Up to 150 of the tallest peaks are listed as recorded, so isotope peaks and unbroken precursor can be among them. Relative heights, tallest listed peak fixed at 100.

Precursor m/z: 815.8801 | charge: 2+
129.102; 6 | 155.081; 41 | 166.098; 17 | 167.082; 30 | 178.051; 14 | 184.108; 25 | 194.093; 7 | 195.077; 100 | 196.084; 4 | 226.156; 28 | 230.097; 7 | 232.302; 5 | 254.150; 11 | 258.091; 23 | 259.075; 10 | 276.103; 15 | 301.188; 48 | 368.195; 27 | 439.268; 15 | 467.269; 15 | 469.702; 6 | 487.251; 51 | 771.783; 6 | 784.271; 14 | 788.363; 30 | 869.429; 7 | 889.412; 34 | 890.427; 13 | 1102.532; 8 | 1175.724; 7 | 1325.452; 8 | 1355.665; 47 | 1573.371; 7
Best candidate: QM(+15.99)PGVNVTWDGEGPK - high
Monoisotopic mass: 1629.7457 Da
Error: -0.0 ppm
Explained intensity: 49%
Backbone bonds with an ion: 6 of 14
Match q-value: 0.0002
Precursor neutral mass: 1629.746 Da
Order not fixed by the main ion series: Q1-M2, P3-V5, N6-V7, W9-D10, G11-E12, G13-K15
Peaks accounted for: 129.102 = y1-H2O; 226.156 = y2-H2O; 254.150 = internal PGV; 258.091 = b2-H2O; 259.075 = b2-NH3; 276.103 = b2; 301.188 = y3; 368.195 = internal PGVN; 487.251 = y5; 788.363 = y7; 889.412 = y8; 1102.532 = y10; 1355.665 = y13

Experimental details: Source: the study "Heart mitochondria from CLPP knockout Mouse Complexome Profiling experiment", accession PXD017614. Sample origin: Mus musculus. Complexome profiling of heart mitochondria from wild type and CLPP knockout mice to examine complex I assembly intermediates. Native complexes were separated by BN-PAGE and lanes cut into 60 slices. Experimental condition: material: heart mitochondria; extract: digitonin, BN-PAGE gel slices. Cleaved with trypsin. Recorded on Q Exactive. Fragment peaks have been charge-reduced to 1+ wherever their charge could be determined.